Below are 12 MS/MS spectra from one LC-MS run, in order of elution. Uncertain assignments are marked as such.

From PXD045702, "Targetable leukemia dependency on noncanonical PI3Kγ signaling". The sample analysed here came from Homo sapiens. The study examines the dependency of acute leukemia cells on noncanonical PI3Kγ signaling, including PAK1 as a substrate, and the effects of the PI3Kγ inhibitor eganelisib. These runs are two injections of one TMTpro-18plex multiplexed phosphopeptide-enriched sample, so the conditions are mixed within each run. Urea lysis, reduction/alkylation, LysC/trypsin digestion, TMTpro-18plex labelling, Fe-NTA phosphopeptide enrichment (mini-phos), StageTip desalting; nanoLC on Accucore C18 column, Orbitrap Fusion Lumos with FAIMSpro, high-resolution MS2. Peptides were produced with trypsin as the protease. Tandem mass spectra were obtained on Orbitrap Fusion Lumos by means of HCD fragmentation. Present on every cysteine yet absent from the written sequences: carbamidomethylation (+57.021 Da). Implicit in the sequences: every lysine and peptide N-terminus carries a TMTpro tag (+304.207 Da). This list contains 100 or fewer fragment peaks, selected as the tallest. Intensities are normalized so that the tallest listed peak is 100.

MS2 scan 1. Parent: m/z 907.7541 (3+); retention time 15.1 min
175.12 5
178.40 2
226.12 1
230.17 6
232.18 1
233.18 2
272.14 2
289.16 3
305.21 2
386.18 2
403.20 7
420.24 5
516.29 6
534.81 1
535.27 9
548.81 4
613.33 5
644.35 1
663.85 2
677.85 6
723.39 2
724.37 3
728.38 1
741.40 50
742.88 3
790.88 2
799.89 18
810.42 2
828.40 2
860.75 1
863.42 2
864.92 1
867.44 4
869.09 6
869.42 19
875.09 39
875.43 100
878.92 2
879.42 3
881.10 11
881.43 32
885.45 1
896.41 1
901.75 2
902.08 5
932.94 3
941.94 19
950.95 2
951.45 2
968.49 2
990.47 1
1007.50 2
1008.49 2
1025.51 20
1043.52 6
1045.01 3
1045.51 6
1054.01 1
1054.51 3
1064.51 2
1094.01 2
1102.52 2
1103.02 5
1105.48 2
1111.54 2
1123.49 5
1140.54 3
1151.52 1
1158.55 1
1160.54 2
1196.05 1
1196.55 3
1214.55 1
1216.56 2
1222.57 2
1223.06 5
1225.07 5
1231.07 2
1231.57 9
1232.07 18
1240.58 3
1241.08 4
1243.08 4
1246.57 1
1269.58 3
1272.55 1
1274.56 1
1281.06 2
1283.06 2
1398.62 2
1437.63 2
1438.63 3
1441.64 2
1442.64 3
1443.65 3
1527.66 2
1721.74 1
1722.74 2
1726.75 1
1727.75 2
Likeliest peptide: DDKEEEEDGTGS[Phospho]PQLNNR
Confidence: 98%
Formula: C95[13C]14H176N27[15N]4O47P; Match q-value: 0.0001
Annotation: {"175.12": "y1", "289.16": "y2", "403.20": "y3", "516.29": "y4", "644.35": "y5", "741.40": "y6", "1123.49": "y10", "1094.01": "y16 2+", "420.24": "b1", "535.27": "b2", "548.81": "b4 2+", "613.33": "b5 2+", "677.85": "b6 2+", "799.89": "b8 2+", "828.40": "b9 2+", "878.92": "b10 2+", "272.14": "y2-NH3", "386.18": "y3-NH3", "724.37": "y6-NH3", "810.42": "y7-H3PO4", "867.44": "y8-H3PO4", "968.49": "y9-H3PO4", "1025.51": "y10-H3PO4", "1105.48": "y10-H2O", "1140.54": "y11-H3PO4", "1269.58": "y12-H3PO4", "1398.62": "y13-H3PO4", "1527.66": "y14-H3PO4", "1045.01": "y16-H3PO4 2+", "1102.52": "y17-H3PO4 2+", "790.88": "b8-H2O 2+", "941.94": "b12-H3PO4 2+", "990.47": "b13-H3PO4 2+", "1054.51": "b14-H3PO4 2+", "875.09": "p-H3PO4 3+", "901.75": "p-H2O 3+", "902.08": "p-NH3 3+", "226.12": "int(PQ)", "305.21": "intact tag", "875.43": "p-H3PO4 3+ iso1", "879.42": "b10 2+ iso1", "1045.51": "y16-H3PO4 2+ iso1"}

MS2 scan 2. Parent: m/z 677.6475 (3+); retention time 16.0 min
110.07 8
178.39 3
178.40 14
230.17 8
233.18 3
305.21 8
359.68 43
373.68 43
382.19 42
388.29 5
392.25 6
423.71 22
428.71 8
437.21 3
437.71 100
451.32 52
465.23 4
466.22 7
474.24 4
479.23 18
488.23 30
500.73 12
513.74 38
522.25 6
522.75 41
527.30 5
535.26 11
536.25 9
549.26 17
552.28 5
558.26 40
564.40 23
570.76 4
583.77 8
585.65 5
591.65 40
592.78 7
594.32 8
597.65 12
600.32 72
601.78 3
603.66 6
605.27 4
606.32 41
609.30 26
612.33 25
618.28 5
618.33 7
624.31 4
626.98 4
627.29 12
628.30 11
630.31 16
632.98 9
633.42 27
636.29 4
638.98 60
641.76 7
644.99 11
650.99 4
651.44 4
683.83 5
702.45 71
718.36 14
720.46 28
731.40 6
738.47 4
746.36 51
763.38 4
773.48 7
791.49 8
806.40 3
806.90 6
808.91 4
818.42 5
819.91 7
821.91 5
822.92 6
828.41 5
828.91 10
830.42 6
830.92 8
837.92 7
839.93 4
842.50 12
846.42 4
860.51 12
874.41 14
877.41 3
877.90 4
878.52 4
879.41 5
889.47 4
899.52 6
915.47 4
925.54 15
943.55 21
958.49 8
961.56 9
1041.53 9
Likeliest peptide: SCGHQTS[Phospho]ASS[Phospho]LK
Confidence: 55%
Competing matches: SCGHQT[Phospho]SASS[Phospho]LK, probability 35%; SCGHQTS[Phospho]AS[Phospho]SLK, probability 5%
Annotation under the best match: {"451.32": "y1", "564.40": "y2", "731.40": "y3", "889.47": "y5", "392.25": "b1", "552.28": "b2", "609.30": "b3", "746.36": "b4", "373.68": "b4 2+", "874.41": "b5", "437.71": "b5 2+", "488.23": "b6 2+", "633.42": "y3-H3PO4", "720.46": "y4-H3PO4", "791.49": "y5-H3PO4", "958.49": "y6-H3PO4", "428.71": "b5-H2O 2+", "479.23": "b6-H2O 2+", "522.75": "b7-H3PO4 2+", "558.26": "b8-H3PO4 2+", "601.78": "b9-H3PO4 2+", "641.76": "b9-H2O 2+", "718.36": "a4", "846.42": "a5", "644.99": "p-H3PO4 3+", "110.07": "immonium H", "305.21": "intact tag"}

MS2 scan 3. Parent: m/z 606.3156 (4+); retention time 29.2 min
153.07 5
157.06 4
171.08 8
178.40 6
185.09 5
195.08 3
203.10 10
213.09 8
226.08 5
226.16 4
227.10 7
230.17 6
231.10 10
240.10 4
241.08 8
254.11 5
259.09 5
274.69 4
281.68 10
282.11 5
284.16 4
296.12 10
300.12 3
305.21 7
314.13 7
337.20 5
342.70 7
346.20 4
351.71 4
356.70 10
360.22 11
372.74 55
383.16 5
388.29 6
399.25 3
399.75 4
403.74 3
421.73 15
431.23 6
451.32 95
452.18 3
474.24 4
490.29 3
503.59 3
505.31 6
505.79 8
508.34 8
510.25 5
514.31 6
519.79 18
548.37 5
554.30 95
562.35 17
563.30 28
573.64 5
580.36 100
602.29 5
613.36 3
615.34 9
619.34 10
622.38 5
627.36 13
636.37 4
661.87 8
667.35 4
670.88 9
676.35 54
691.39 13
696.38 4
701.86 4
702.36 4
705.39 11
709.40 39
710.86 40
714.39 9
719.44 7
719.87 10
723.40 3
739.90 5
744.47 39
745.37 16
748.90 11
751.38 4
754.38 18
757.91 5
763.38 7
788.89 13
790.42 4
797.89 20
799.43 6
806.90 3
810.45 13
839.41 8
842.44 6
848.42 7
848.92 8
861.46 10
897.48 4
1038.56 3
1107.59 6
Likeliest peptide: SRLT[Phospho]PVSPESSSTEEK
Confidence: 75%
Competing matches: S[Phospho]RLTPVSPESSSTEEK, probability 25%
Annotation under the best match: {"451.32": "y1", "226.16": "y1 2+", "580.36": "y2", "709.40": "y3", "810.45": "y4", "897.48": "y5", "842.44": "b4", "421.73": "b4 2+", "1038.56": "b6", "519.79": "b6 2+", "563.30": "b7 2+", "676.35": "b9 2+", "719.87": "b10 2+", "763.38": "b11 2+", "806.90": "b12 2+", "562.35": "y2-H2O", "281.68": "y2-H2O 2+", "691.39": "y3-H2O", "346.20": "y3-H2O 2+", "744.47": "b4-H3PO4", "372.74": "b4-H3PO4 2+", "1107.59": "b7-H2O", "514.31": "b7-H3PO4 2+", "554.30": "b7-H2O 2+", "627.36": "b9-H3PO4 2+", "667.35": "b9-H2O 2+", "670.88": "b10-H3PO4 2+", "710.86": "b10-H2O 2+", "714.39": "b11-H3PO4 2+", "754.38": "b11-H2O 2+", "757.91": "b12-H3PO4 2+", "797.89": "b12-H2O 2+", "848.42": "b13-H2O 2+", "185.09": "int(SP)", "203.10": "int(TE-CO)", "213.09": "int(TE-H2O)", "227.10": "int(PE)", "231.10": "int(TE)", "241.08": "int(EE-H2O)", "259.09": "int(EE)", "284.16": "int(PVS)", "296.12": "int(SPE-H2O)", "314.13": "int(SPE)", "510.25": "int(PVSPE)", "305.21": "intact tag", "848.92": "b13-H2O 2+ iso1"}

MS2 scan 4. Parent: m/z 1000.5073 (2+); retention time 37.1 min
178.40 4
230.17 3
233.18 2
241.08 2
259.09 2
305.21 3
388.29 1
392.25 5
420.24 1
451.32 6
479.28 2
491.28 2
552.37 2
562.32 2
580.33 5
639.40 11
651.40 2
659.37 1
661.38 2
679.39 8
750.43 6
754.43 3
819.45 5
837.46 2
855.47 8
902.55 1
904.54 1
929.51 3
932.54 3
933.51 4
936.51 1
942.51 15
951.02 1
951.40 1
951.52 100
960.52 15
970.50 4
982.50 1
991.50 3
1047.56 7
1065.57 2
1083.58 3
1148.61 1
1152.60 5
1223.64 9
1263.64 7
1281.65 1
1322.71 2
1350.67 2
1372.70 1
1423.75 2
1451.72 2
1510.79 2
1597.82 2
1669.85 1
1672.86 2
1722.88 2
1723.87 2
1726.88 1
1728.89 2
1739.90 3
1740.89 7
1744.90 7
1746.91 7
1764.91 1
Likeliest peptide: SSTVAS[Phospho]LDTDSTK
Confidence: 99%
Formula: C68[13C]14H141N16[15N]4O34P; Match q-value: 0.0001
Annotation: {"451.32": "y1", "552.37": "y2", "639.40": "y3", "754.43": "y4", "855.47": "y5", "970.50": "y6", "1083.58": "y7", "392.25": "b1", "479.28": "b2", "580.33": "b3", "679.39": "b4", "750.43": "b5", "837.46": "y5-H2O", "1065.57": "y7-H2O", "1152.60": "y8-H3PO4", "1223.64": "y9-H3PO4", "1322.71": "y10-H3PO4", "1423.75": "y11-H3PO4", "1510.79": "y12-H3PO4", "562.32": "b3-H2O", "661.38": "b4-H2O", "819.45": "b6-H3PO4", "932.54": "b7-H3PO4", "1047.56": "b8-H3PO4", "1148.61": "b9-H3PO4", "1263.64": "b10-H3PO4", "1350.67": "b11-H3PO4", "1451.72": "b12-H3PO4", "651.40": "a4", "951.52": "p-H3PO4 2+", "991.50": "p-H2O 2+", "305.21": "intact tag"}

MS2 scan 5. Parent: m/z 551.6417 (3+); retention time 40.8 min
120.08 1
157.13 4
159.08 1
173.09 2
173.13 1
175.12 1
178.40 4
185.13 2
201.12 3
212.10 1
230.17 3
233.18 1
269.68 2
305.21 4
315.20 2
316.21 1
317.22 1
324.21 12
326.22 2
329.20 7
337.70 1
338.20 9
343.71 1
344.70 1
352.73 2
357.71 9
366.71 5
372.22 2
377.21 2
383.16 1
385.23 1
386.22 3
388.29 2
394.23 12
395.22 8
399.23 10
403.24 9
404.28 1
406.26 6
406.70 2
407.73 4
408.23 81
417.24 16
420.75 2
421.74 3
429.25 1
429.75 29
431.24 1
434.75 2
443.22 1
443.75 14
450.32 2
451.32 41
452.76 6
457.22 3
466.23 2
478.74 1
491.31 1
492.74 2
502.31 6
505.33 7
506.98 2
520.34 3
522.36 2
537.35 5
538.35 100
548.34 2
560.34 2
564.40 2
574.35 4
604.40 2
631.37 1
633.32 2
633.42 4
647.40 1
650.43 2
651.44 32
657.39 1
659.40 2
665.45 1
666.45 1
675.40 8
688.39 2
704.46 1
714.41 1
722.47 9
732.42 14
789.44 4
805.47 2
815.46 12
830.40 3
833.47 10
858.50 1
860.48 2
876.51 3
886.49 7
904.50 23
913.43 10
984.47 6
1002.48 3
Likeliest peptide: TVS[Phospho]TGTALSK
Confidence: 90%
Competing matches: TVST[Phospho]GTALSK, probability 10%
Formula: C56[13C]14H124N13[15N]4O25P; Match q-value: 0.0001
Annotation under the best match: {"451.32": "y1", "538.35": "y2", "269.68": "y2 2+", "651.44": "y3", "326.22": "y3 2+", "722.47": "y4", "406.26": "b1", "505.33": "b2", "830.40": "b5", "1002.48": "b7", "520.34": "y2-H2O", "633.42": "y3-H2O", "317.22": "y3-H2O 2+", "704.46": "y4-H2O", "352.73": "y4-H2O 2+", "574.35": "b3-H3PO4", "675.40": "b4-H3PO4", "732.42": "b5-H3PO4", "833.47": "b6-H3PO4", "913.43": "b6-H2O", "904.50": "b7-H3PO4", "984.47": "b7-H2O", "157.13": "int(AL-CO)", "159.08": "int(TG)", "173.09": "int(TA)", "173.13": "int(LS-CO)", "185.13": "int(AL)", "201.12": "int(LS)", "305.21": "intact tag"}

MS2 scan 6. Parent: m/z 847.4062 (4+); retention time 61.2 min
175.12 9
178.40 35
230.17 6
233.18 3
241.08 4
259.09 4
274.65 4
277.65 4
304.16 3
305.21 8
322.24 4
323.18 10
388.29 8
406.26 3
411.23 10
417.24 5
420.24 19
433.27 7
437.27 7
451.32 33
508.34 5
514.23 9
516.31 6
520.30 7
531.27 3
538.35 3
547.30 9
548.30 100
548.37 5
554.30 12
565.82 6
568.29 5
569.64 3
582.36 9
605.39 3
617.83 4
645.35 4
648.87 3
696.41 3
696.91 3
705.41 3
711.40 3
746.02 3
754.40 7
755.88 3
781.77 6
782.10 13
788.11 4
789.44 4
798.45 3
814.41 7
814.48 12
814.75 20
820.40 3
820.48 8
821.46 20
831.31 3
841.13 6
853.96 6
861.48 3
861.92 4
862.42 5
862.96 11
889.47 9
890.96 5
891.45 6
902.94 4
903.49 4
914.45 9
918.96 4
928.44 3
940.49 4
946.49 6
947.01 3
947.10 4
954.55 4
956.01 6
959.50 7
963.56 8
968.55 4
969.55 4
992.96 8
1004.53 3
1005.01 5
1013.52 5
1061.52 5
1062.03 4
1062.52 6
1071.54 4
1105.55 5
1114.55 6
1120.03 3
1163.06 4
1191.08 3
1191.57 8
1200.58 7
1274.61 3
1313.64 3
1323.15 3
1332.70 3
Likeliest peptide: DQPPFGDSDDSVEADKSS[Phospho]PGIHLER
Confidence: 90%
Competing matches: DQPPFGDSDDSVEADKS[Phospho]SPGIHLER, probability 10%
Formula: C129[13C]14H223N34[15N]4O54P
Annotation under the best match: {"175.12": "y1", "304.16": "y2", "417.24": "y3", "554.30": "y4", "277.65": "y4 2+", "821.46": "y7", "411.23": "y7 2+", "754.40": "y10 2+", "1005.01": "y15 2+", "1062.52": "y16 2+", "1120.03": "y17 2+", "947.10": "y23 3+", "420.24": "b1", "548.30": "b2", "645.35": "b3", "889.47": "b5", "946.49": "b6", "1061.52": "b7", "705.41": "y10-H3PO4 2+", "798.45": "y12-H3PO4 2+", "862.96": "y13-H3PO4 2+", "902.94": "y13-H2O 2+", "956.01": "y15-H3PO4 2+", "1013.52": "y16-H3PO4 2+", "1114.55": "y18-H3PO4 2+", "1200.58": "y20-H3PO4 2+", "531.27": "b2-NH3", "1191.08": "b17-H2O 2+", "1191.57": "b17-NH3 2+", "520.30": "a2", "861.48": "a5", "514.23": "int(PPFGD)", "305.21": "intact tag"}

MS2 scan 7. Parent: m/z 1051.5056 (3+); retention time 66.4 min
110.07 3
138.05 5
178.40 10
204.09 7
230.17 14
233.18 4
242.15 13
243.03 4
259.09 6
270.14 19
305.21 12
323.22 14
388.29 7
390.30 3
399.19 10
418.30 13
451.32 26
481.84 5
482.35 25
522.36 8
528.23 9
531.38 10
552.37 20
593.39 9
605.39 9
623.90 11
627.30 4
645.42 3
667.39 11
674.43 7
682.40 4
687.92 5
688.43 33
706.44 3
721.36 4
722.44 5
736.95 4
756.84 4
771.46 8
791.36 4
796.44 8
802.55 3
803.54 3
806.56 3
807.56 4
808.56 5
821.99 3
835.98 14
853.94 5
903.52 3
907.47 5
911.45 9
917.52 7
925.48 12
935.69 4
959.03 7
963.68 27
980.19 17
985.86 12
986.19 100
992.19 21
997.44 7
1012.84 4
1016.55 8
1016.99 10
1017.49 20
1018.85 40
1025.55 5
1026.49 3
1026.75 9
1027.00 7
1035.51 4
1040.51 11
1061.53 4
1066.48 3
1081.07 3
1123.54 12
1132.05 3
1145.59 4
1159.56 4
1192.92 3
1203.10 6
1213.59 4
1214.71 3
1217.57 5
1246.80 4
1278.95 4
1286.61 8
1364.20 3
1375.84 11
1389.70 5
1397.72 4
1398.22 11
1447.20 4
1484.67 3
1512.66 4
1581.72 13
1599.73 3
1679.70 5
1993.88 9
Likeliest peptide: LLKPGEEPS[Phospho]EYT[Phospho]DEEDTK
Confidence: 99%
Formula: C113[13C]21H215N23[15N]6O52P2; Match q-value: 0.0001
Annotation: {"451.32": "y1", "552.37": "y2", "667.39": "y3", "796.44": "y4", "925.48": "y5", "1040.51": "y6", "418.30": "b1", "531.38": "b2", "963.68": "b3", "482.35": "b3 2+", "1246.80": "b6", "623.90": "b6 2+", "1375.84": "b7", "688.43": "b7 2+", "736.95": "b8 2+", "907.47": "y5-H2O", "1123.54": "y7-H3PO4", "1286.61": "y8-H3PO4", "1679.70": "y11-H3PO4", "522.36": "b4-NH3 2+", "771.46": "b9-H3PO4 2+", "835.98": "b10-H3PO4 2+", "917.52": "b11-H3PO4 2+", "390.30": "a1", "935.69": "a3", "1018.85": "p-H3PO4 3+", "305.21": "intact tag"}

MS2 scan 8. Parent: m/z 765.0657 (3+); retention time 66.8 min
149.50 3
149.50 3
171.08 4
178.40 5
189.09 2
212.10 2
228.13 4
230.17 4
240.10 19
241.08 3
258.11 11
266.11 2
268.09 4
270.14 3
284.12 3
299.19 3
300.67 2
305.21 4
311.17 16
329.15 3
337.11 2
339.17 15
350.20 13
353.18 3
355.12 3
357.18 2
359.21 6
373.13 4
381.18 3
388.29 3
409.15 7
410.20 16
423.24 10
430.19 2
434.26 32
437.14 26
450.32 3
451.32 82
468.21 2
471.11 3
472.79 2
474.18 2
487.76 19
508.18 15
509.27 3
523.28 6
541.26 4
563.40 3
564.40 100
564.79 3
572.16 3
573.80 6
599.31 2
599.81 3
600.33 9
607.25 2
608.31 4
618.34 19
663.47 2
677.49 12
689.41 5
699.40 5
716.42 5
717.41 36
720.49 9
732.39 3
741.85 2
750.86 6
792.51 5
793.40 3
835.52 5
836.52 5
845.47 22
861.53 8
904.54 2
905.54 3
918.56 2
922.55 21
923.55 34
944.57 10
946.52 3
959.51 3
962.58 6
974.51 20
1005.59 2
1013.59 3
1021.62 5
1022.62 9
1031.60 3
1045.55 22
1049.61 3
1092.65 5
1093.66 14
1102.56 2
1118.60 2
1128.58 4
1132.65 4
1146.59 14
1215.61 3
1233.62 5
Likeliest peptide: EPSVQEATSTS[Phospho]DILK
Confidence: 98%
Formula: C83[13C]14H164N19[15N]4O37P; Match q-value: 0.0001
Annotation: {"451.32": "y1", "564.40": "y2", "677.49": "y3", "792.51": "y4", "959.51": "y5", "434.26": "b1", "618.34": "b3", "717.41": "b4", "845.47": "b5", "974.51": "b6", "1045.55": "b7", "1146.59": "b8", "1233.62": "b9", "861.53": "y5-H3PO4", "962.58": "y6-H3PO4", "1049.61": "y7-H3PO4", "600.33": "b3-H2O", "699.40": "b4-H2O", "1128.58": "b8-H2O", "1215.61": "b9-H2O", "689.41": "a4", "946.52": "a6", "1118.60": "a8", "171.08": "int(TS-H2O)", "189.09": "int(TS)", "228.13": "int(VQ)", "240.10": "int(QE-H2O)", "258.11": "int(QE)", "329.15": "int(QEA)", "339.17": "int(VQE-H2O)", "357.18": "int(VQE)", "430.19": "int(QEAT)", "471.11": "int(STS[Phospho]D)", "541.26": "int(PSVQE)", "305.21": "intact tag"}

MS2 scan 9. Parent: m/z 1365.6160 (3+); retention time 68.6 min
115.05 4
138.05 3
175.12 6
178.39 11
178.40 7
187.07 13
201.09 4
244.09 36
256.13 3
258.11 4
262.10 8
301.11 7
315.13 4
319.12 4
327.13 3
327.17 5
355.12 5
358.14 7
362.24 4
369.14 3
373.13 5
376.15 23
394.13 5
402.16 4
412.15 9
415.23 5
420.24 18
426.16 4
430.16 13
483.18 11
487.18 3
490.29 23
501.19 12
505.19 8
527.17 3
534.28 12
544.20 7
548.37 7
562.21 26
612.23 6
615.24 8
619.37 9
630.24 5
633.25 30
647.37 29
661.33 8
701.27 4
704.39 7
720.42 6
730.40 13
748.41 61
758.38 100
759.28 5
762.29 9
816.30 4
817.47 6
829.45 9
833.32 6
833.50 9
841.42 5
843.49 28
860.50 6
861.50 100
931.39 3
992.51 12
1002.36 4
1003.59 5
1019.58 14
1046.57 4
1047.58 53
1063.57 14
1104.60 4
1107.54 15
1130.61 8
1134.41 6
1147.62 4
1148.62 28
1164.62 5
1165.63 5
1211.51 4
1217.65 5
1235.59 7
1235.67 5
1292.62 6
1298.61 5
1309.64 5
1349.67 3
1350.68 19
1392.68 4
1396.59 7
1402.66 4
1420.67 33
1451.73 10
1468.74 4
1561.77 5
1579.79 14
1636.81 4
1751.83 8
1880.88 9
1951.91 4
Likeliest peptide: GQPGNAYDGAGQPSAAYLSM[Oxidation]SQGAVANANST[Phospho]PPPYER
Confidence: 85%
Competing matches: GQPGNAYDGAGQPSAAYLSM[Oxidation]SQGAVANANS[Phospho]TPPPYER, probability 5%
Formula: C165[13C]7H262N47[15N]2O63PS
Annotation under the best match: {"175.12": "y1", "661.33": "y5", "758.38": "y6", "1211.51": "y10", "1396.59": "y12", "362.24": "b1", "490.29": "b2", "829.45": "b6", "992.51": "b7", "1107.54": "b8", "1235.59": "b10", "1292.62": "b11", "1420.67": "b12", "841.42": "y7-H3PO4", "1298.61": "y12-H3PO4", "1402.66": "b12-H2O", "1392.68": "a12", "244.09": "int(DGA)", "256.13": "int(PSA)", "301.11": "int(DGAG)", "327.17": "int(PSAA)"}

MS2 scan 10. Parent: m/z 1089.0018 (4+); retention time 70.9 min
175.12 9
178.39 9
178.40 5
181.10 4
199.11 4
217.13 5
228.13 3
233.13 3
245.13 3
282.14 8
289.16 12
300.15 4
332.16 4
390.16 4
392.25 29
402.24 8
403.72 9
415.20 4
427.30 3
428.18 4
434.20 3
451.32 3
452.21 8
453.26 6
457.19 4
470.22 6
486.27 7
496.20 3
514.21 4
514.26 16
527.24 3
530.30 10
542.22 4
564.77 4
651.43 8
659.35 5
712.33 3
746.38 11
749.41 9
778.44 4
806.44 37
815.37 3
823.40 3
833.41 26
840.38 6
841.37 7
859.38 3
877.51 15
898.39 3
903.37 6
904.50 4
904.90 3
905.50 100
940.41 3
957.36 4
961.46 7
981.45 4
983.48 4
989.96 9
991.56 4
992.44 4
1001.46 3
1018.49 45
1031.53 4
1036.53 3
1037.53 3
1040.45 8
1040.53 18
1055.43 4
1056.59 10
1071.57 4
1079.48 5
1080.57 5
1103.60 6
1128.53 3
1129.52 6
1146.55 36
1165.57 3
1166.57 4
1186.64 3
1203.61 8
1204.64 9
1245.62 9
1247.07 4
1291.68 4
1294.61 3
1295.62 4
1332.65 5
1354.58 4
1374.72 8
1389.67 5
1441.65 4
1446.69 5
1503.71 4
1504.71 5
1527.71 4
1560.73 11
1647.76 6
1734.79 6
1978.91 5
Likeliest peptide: SPPYGVPTTST[Phospho]PYEGPTEEPFSSGGGGSVQGQSSEQLNR
Confidence: 85%
Competing matches: SPPYGVPTTSTPYEGPT[Phospho]EEPFSSGGGGSVQGQSSEQLNR, probability 10%
Formula: C177[13C]7H280N47[15N]2O71P
Annotation under the best match: {"175.12": "y1", "289.16": "y2", "402.24": "y3", "530.30": "y4", "659.35": "y5", "746.38": "y6", "833.41": "y7", "961.46": "y8", "1018.49": "y9", "1146.55": "y10", "1245.62": "y11", "1332.65": "y12", "1389.67": "y13", "1446.69": "y14", "1503.71": "y15", "1560.73": "y16", "1647.76": "y17", "1734.79": "y18", "1978.91": "y20", "989.96": "y20 2+", "392.25": "b1", "749.41": "b4", "806.44": "b5", "905.50": "b6", "1103.60": "b8", "1204.64": "b9", "1291.68": "b10", "1001.46": "y9-NH3", "1128.53": "y10-H2O", "1129.52": "y10-NH3", "564.77": "y10-H2O 2+", "859.38": "y18-NH3 2+", "981.45": "y20-NH3 2+", "1186.64": "b9-H2O", "1374.72": "b11-H3PO4", "778.44": "a5", "877.51": "a6", "181.10": "int(PT-H2O)", "199.11": "int(PT)", "217.13": "int(PF-CO)", "228.13": "int(VQ)", "245.13": "int(PF)", "282.14": "int(PTT-H2O)", "300.15": "int(PTT)", "332.16": "int(PFS)", "390.16": "int(PYE)", "415.20": "int(PPYG)", "457.19": "int(PTEE)", "514.26": "int(PPYGV)", "1504.71": "y15 iso1"}

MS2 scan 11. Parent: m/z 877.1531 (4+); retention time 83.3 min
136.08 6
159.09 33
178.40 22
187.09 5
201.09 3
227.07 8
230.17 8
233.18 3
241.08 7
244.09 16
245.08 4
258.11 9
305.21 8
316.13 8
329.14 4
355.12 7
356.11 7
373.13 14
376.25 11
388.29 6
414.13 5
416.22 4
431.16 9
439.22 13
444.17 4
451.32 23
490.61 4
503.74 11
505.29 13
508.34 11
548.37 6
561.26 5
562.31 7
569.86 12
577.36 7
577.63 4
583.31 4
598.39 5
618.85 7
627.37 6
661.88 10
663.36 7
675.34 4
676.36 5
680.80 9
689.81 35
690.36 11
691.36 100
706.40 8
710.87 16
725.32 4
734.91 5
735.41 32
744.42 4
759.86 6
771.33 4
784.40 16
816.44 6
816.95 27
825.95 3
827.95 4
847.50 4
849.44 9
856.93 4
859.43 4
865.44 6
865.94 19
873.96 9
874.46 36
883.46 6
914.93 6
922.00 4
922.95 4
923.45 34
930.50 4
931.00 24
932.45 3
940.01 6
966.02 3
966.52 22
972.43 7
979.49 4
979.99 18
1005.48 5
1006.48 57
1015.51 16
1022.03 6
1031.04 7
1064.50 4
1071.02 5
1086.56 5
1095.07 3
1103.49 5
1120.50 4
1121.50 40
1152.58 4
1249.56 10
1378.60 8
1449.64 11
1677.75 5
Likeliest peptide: AEGEWEDQEALDYFS[Phospho]DKES[Phospho]GK
Confidence: 99%
Formula: C129[13C]21H226N28[15N]6O57P2; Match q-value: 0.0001
Annotation: {"451.32": "y1", "508.34": "y2", "675.34": "y3", "618.85": "y5 2+", "676.36": "y6 2+", "759.86": "y7 2+", "914.93": "y9 2+", "972.43": "y10 2+", "1064.50": "y12 2+", "376.25": "b1", "505.29": "b2", "562.31": "b3", "691.36": "b4", "1006.48": "b6", "1121.50": "b7", "1249.56": "b8", "1378.60": "b9", "1449.64": "b10", "1677.75": "b12", "577.36": "y3-H3PO4", "706.40": "y4-H3PO4", "569.86": "y5-H3PO4 2+", "627.37": "y6-H3PO4 2+", "710.87": "y7-H3PO4 2+", "784.40": "y8-H3PO4 2+", "865.94": "y9-H3PO4 2+", "923.45": "y10-H3PO4 2+", "979.99": "y11-H3PO4 2+", "1015.51": "y12-H3PO4 2+", "1120.50": "y13-NH3 2+", "859.43": "b5-H2O", "1103.49": "b7-H2O", "663.36": "a4", "201.09": "int(EA)", "227.07": "int(ED-H2O)", "244.09": "int(DQ)", "245.08": "int(ED)", "258.11": "int(QE)", "316.13": "int(EW)", "329.14": "int(QEA)", "355.12": "int(EDQ-H2O)", "373.13": "int(EDQ)", "431.16": "int(WED)", "444.17": "int(DQEA)", "136.08": "immonium Y", "159.09": "immonium W", "305.21": "intact tag"}

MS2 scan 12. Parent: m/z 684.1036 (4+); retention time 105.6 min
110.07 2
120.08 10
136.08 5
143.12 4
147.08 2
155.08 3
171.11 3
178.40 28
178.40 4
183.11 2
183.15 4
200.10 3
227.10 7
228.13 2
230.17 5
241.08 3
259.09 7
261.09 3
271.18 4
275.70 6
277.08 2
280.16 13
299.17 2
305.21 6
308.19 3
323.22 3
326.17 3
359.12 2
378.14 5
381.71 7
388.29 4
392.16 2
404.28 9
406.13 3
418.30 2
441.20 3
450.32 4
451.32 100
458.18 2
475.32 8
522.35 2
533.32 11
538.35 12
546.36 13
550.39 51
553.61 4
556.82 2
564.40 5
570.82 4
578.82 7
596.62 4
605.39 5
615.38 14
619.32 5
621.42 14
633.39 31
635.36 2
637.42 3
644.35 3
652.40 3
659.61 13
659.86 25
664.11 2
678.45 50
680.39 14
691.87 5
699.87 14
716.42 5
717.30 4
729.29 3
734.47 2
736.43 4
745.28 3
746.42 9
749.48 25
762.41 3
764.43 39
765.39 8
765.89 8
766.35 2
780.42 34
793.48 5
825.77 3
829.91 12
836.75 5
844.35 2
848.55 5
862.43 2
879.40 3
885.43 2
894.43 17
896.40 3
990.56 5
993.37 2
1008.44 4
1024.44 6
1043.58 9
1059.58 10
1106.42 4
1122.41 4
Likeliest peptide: VAASM[Oxidation]PLS[Phospho]PGGQMEEVAGAVK
Confidence: 75%
Competing matches: VAASMPLS[Phospho]PGGQM[Oxidation]EEVAGAVK, probability 25%
Annotation under the best match: {"451.32": "y1", "550.39": "y2", "275.70": "y2 2+", "621.42": "y3", "678.45": "y4", "749.48": "y5", "848.55": "y6", "404.28": "b1", "475.32": "b2", "546.36": "b3", "633.39": "b4", "780.42": "b5", "990.56": "b7", "615.38": "b4-H2O", "716.42": "b5-CH4SO", "762.41": "b5-H2O", "1059.58": "b8-H3PO4", "605.39": "a4", "659.61": "p-H3PO4 4+", "143.12": "int(VA-CO)", "155.08": "int(PG)", "171.11": "int(VA)", "200.10": "int(AGA)", "228.13": "int(VAG)", "241.08": "int(EE-H2O)", "259.09": "int(EE)", "261.09": "int(ME)", "299.17": "int(VAGA)", "378.14": "int(PLS[Phospho])", "305.21": "intact tag", "659.86": "p-H3PO4 4+ iso1"}